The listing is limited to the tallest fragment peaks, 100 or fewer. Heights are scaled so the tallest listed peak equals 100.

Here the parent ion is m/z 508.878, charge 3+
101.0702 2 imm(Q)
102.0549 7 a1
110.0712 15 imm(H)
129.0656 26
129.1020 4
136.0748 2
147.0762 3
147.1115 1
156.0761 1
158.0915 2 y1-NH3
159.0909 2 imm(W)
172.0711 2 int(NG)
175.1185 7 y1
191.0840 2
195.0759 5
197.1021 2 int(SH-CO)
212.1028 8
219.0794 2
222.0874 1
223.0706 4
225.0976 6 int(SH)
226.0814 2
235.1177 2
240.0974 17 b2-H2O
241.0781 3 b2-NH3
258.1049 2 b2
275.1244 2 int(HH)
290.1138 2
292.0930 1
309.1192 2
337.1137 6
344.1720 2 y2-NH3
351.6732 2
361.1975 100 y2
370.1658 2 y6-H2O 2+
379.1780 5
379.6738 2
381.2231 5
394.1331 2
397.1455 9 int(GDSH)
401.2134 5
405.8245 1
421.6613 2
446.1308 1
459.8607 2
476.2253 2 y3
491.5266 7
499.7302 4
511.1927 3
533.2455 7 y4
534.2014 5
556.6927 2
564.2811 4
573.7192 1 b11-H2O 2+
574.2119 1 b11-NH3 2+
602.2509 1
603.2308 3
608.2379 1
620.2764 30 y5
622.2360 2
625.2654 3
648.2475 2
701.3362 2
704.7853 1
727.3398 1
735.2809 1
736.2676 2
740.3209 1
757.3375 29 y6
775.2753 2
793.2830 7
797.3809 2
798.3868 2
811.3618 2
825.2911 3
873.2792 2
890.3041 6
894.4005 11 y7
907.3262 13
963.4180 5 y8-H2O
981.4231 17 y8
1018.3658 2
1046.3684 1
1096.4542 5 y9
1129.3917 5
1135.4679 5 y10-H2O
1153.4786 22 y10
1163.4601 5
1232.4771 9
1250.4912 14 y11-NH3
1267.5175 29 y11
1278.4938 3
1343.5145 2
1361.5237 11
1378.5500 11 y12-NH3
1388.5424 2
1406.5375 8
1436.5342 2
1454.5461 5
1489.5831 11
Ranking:
1. EQNGDSHHSGDWR - confident
Modified residues: none; Chemical formula: C61H85N23O24; Share of listed intensity explained: 59%; Bond coverage: 11 of 12; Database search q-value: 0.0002; Neutral mass: 1523.612 Da; Residues whose order the peaks leave open: E1-Q2

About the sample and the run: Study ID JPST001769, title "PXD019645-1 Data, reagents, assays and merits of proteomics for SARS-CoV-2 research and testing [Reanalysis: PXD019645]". Cleavage enzyme: trypsin. Instrument for these spectra: Orbitrap Fusion Lumos.